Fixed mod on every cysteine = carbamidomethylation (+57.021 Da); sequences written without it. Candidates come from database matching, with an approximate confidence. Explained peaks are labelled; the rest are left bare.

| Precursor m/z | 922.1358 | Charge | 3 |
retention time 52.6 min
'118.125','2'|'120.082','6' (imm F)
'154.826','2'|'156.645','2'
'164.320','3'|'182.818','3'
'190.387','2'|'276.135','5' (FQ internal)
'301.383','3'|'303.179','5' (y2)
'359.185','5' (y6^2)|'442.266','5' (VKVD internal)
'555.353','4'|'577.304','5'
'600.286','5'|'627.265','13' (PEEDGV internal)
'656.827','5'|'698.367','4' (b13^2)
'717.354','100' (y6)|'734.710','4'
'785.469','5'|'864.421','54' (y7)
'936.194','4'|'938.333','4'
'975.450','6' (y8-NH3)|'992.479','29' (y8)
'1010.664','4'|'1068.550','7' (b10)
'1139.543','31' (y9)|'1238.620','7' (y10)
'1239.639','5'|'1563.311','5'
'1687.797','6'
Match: LTPEEDGVKVDVIMVFQFPSTEQR - highly likely, 90%
Formula: C123H194N30O40S | Monoisotopic mass: 2763.3789 Da | Precursor mass error: +2.4 ppm | From protein: Transmembrane protease serine 11A (TMPRSS11A, Q6ZMR5) | Observed mass: 2763.386 Da | Order taken from the database: L1-V10, D11-I13, P19-E22, Q23-R24

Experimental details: Sample species: Homo sapiens. Digestion enzyme: trypsin. Fragmentation used: HCD.